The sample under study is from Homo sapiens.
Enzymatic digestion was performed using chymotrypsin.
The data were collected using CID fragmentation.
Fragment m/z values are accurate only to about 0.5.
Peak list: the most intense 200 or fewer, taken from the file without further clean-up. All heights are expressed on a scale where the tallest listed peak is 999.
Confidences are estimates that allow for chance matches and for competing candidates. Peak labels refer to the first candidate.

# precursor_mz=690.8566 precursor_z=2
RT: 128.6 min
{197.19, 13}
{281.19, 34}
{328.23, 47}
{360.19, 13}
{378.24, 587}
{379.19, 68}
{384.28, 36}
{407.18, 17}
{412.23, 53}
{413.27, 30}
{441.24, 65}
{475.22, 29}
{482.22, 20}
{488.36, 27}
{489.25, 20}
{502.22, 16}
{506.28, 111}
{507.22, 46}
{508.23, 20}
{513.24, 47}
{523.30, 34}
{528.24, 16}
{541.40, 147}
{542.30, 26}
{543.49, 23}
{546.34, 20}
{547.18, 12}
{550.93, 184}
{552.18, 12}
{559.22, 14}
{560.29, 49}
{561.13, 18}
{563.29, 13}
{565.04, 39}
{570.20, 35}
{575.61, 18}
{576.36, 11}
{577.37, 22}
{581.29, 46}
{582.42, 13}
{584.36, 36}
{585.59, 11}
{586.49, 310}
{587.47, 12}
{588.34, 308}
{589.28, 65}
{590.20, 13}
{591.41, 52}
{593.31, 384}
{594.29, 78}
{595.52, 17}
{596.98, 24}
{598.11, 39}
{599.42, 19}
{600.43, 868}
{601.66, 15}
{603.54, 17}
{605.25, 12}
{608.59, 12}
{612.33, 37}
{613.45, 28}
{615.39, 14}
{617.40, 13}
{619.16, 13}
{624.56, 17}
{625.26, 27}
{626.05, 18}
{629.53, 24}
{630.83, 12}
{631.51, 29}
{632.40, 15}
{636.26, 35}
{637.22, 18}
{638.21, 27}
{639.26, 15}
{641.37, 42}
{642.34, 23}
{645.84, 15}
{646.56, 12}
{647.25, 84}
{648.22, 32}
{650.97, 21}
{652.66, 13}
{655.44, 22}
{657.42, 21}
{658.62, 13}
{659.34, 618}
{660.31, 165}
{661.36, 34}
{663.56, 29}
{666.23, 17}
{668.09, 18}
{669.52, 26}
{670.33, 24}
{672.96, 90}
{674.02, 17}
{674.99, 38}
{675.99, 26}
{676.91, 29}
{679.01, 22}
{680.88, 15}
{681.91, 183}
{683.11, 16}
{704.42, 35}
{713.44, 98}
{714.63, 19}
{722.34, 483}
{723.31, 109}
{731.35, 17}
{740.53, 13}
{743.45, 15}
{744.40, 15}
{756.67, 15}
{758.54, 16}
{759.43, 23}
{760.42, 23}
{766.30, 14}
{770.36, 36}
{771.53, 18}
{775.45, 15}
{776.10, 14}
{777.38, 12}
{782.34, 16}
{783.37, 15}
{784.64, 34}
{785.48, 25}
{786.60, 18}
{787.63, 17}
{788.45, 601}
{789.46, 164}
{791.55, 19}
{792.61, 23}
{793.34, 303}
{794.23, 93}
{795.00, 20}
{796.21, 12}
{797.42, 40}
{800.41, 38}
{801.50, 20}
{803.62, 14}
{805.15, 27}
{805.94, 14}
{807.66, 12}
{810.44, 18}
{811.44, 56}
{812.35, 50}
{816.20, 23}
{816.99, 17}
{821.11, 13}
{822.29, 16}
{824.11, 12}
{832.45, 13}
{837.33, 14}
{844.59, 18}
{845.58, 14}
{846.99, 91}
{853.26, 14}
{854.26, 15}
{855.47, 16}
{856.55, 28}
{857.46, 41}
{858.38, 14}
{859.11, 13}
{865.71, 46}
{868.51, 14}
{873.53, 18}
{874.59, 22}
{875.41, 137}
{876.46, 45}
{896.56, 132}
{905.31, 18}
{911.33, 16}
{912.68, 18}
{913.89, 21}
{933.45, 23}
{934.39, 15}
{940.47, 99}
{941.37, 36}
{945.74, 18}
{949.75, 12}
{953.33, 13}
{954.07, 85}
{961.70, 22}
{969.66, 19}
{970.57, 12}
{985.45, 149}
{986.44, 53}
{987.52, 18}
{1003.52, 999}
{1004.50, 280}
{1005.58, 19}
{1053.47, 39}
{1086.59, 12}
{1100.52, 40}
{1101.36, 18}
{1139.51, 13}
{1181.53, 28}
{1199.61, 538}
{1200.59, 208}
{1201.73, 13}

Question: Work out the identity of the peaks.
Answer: 281.19 y2, 328.23 b3, 378.24 y3, 379.19 y3 M+1, 441.24 b4, 506.28 y4, 507.22 y4 M+1, 560.29 a5, 588.34 b5, 589.28 b5 M+1, 593.31 y5, 594.29 y5 M+1, 641.37 b6-H2O, 642.34 b6-H2O M+1, 659.34 b6, 660.31 b6 M+1, 681.91 precursor-H2O 2+, 704.42 y6-H2O, 722.34 y6, 723.31 y6 M+1, 770.36 b7-H2O, 771.53 b7-H2O M+1, 788.45 b7, 789.46 b7 M+1, 793.34 y7, 794.23 y7 M+1, 857.46 b8-H2O, 858.38 b8-H2O M+1, 875.41 b8, 876.46 b8 M+1, 940.47 y8, 941.37 y8 M+1, 985.45 b9-H2O, 1003.52 b9, 1004.50 b9 M+1, 1053.47 y9, 1100.52 b10, 1101.36 b10 M+1, 1181.53 b11-H2O, 1199.61 b11, 1200.59 b11 M+1

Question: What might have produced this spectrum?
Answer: VLDLFAESQPVY
Estimated confidence: very high